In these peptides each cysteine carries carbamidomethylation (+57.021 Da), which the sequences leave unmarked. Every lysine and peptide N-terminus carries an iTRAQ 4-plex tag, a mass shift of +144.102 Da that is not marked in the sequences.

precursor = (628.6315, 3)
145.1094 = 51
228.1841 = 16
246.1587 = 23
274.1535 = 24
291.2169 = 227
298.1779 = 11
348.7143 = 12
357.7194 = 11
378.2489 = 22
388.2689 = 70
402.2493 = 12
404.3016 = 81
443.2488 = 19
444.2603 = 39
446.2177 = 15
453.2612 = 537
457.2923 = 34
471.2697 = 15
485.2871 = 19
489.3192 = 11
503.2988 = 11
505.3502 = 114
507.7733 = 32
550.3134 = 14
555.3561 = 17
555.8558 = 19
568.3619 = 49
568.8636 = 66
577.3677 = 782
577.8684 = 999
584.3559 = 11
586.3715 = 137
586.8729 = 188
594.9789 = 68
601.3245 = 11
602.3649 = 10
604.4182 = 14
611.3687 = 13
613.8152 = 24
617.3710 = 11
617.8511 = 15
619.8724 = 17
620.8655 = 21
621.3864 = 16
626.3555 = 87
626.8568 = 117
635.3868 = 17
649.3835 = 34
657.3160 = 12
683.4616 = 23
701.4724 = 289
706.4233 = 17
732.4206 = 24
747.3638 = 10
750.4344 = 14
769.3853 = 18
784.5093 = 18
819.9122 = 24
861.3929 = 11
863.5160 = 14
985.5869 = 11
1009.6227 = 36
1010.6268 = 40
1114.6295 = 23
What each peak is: 291.2169 y1, 388.2689 y2, 145.1094 cleaved tag, 446.2177 b2, 348.7143 y6-H2O²⁺, 657.3160 b4-H2O, 489.3192 y3, 357.7194 y6²⁺, 861.3929 b6
Sequence: WDQTADQT(+79.97)PGATPK [highly likely, 90%]
Modifications: phosphorylation on T8
Elemental formula: C73[13C]6H123N20[15N]2O29P
Calculated mass: 1882.8706 Da
Backbone bonds with an ion: 6 of 13
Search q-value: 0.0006
Protein: Splicing factor 3B subunit 1 (SF3B1, O75533)
Residues: 200-213
Observed mass: 1882.873 Da
Order not shown by the fragments: W1-D2, Q3-D6, Q7-T8, P9-A11

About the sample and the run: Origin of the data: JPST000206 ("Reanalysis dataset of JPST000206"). Species sampled: Homo sapiens. Quantitative phosphoproteomics comparing a metastatic clone of the colorectal cancer cell line HCT116 with its non-metastatic parent clone. The protease here was trypsin. Instrument of acquisition: LTQ Orbitrap Velos.